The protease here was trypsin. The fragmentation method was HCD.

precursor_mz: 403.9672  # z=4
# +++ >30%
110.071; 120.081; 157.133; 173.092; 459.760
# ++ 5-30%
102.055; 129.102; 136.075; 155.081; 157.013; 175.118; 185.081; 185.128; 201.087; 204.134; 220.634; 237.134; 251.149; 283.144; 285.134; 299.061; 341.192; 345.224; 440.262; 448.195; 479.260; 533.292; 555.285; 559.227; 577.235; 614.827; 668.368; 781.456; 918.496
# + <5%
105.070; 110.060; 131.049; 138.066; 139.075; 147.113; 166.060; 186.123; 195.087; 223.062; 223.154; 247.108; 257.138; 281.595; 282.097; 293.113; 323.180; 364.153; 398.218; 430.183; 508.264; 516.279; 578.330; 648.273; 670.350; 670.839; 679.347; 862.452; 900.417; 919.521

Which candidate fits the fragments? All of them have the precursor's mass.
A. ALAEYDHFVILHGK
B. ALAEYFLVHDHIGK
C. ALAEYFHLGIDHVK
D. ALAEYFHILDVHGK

Candidate D: ALAEYFHILDVHGK. Number of matched b and y ions: 7 for A, 7 for B, 8 for C and 13 for D.

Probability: 99%
Peaks accounted for: a2 (157.13); immonium H (110.07); int AE-CO (173.09); immonium F (120.08); y8++ (459.76); b2 (185.13); y6 (668.37); immonium Y (136.08); y3 (341.19); y2 (204.13); y7 (781.46); int AE (201.09); int YFH (448.20); immonium E (102.06); y4 (440.26); int FH (285.13); y1-H2O (129.10); y9++ (533.29); y10++ (614.83); y5 (555.29); y4++ (220.63); int HI (251.15); int HILD (479.26); int VH (237.13); int EYFH (577.24); int HG (195.09); int HI-CO (223.15); y1 (147.11); int EY (293.11); y3-H2O (323.18); y11++ (679.35); y2-H2O (186.12); int FHI (398.22); y11-NH3++ (670.84); int FH-CO (257.14)